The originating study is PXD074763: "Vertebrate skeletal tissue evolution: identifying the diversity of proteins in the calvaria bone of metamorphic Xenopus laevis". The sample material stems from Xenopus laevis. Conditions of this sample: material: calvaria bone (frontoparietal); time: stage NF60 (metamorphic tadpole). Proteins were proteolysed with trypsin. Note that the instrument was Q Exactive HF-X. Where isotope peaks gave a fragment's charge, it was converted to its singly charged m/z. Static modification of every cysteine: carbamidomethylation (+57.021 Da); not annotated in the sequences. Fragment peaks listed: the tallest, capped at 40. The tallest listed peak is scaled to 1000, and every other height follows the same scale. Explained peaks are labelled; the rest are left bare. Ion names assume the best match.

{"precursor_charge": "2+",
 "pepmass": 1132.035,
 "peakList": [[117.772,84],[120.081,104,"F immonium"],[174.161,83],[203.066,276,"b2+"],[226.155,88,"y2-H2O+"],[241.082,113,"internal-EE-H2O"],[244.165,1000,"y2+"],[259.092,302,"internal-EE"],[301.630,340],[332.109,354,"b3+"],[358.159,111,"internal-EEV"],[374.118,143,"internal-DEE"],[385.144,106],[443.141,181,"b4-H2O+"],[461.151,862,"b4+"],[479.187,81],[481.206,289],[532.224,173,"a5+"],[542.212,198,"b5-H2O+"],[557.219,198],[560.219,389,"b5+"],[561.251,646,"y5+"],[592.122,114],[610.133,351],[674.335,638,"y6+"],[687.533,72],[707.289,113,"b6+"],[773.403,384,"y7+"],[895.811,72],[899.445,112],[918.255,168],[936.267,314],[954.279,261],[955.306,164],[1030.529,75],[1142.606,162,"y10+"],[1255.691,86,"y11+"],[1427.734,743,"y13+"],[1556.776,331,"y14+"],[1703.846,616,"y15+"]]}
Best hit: SDEEVFEGDIQQLVISDDPK [almost certain, 99%]
Modified residues: none
Chemical formula: C97H151N23O39
Calculated monoisotopic mass: 2262.0540 Da
Residues whose order the peaks leave open: S1-D2, G8-D9, Q11-L13, S16-D18, P19-K20